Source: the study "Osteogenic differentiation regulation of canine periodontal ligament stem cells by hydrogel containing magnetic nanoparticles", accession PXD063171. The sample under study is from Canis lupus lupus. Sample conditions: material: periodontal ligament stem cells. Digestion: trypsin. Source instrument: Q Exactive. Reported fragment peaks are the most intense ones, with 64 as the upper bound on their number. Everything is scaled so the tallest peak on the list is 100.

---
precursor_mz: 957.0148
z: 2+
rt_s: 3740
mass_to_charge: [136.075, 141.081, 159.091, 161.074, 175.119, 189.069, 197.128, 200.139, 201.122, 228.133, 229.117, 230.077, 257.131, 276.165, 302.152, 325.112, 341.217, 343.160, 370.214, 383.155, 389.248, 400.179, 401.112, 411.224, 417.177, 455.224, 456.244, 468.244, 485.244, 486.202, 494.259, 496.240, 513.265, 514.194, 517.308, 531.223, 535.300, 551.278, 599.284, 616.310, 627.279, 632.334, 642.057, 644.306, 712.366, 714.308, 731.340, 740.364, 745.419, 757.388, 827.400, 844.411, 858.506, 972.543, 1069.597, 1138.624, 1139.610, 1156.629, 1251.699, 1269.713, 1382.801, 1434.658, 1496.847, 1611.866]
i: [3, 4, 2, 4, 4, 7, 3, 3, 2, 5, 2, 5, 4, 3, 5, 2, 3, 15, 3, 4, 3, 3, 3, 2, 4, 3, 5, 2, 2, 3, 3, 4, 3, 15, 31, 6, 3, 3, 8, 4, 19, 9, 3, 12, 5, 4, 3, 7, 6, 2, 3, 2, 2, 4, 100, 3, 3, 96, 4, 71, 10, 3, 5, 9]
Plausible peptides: {"GMIDNLLSPNLIDGALTR": 0.99}
Mods: none
Molecular formula: C82H141N23O27S
Theoretical neutral mass: 1912.0088 Da
Backbone bonds with an ion: 15 of 17
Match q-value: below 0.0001
Precursor neutral mass: 1912.015 Da
Fragment ions: 1069.597 [y10], 1156.629 [y11], 1269.713 [y12], 517.308 [y5], 627.279 [b6-NH3], 514.194 [b5-NH3], 343.160 [int. IDN], 644.306 [b6], 1382.801 [y13], 632.334 [y6], 1611.866 [y15], 189.069 [b2], 740.364 [b7-NH3], 745.419 [y7], 531.223 [b5], 230.077 [int. DN], 228.133 [int. NL], 1496.847 [y14], 302.152 [b3], 456.244 [int. IDNL], 972.543 [y9], 175.119 [y1], 616.310 [a6], 417.177 [b4], 161.074 [a2], 1251.699 [y12-H2O], 535.300 [y10++], 1138.624 [y11-H2O], 276.165 [y2], 389.248 [y3], 827.400 [b8-NH3], 1139.610 [y11-NH3], 341.217 [int. NLL], 200.139 [int. NL-CO], 858.506 [y8], 201.122 [int. LS], 757.388 [b7], 229.117 [int. ID]